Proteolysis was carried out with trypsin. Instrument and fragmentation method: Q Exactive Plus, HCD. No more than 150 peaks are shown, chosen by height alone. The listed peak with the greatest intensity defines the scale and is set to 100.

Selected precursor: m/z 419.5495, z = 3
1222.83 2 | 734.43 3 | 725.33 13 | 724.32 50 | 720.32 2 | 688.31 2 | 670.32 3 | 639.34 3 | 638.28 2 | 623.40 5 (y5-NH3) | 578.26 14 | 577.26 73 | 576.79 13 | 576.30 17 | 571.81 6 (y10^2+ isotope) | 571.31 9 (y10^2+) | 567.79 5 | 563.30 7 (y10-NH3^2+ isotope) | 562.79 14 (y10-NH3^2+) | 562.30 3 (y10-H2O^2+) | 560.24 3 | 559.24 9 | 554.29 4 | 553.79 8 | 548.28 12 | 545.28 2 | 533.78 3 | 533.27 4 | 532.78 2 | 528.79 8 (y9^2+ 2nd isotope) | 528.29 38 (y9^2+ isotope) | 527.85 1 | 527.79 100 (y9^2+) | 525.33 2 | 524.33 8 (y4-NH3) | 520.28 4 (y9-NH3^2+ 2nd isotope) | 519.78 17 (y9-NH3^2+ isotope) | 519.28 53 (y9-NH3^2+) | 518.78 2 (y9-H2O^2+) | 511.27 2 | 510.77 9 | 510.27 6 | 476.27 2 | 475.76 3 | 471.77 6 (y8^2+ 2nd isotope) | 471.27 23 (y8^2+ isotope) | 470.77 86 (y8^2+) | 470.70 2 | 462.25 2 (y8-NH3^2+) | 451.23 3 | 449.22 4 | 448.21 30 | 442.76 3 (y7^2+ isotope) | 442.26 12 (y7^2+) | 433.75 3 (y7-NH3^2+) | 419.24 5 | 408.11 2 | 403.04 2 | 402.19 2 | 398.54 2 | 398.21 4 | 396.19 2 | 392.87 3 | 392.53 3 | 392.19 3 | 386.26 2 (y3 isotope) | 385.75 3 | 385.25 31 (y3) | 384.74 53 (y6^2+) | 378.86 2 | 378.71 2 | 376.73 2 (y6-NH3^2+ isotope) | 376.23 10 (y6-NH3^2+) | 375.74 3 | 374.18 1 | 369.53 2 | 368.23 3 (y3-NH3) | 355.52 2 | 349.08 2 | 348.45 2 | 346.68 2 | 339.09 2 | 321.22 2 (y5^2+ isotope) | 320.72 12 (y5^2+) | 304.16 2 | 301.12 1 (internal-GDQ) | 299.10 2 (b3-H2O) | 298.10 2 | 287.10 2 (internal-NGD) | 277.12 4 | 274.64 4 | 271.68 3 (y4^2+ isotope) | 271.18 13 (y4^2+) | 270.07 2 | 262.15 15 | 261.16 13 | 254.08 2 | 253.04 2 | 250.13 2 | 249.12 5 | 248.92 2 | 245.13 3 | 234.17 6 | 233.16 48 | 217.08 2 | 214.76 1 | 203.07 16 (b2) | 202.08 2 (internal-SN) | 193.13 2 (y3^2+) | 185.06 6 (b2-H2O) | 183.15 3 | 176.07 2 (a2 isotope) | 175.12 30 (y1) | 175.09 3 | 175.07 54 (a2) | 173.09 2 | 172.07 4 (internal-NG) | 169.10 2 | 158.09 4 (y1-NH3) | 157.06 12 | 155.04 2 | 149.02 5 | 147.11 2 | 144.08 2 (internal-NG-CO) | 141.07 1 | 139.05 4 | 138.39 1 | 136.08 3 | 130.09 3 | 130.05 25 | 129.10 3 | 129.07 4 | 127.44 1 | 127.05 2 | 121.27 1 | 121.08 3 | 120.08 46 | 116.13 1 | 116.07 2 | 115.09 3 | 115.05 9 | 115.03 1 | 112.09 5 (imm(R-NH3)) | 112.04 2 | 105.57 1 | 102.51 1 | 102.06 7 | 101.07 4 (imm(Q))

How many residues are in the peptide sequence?
11 residues in total.

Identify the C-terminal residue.
Arginine (R).

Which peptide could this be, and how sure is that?
DSNGDQVRPLR
Match confidence: 99%

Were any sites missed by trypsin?
Zero.

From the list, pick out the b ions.
b2.

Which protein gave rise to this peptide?
Sucrose-phosphate synthase (Mp_3g02650, A0AAF6AWS0), residues 765 to 775 (shared; other genes: 1).

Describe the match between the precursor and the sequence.
Referenced to the computed m/z of 419.5496, the error is -0.2 ppm.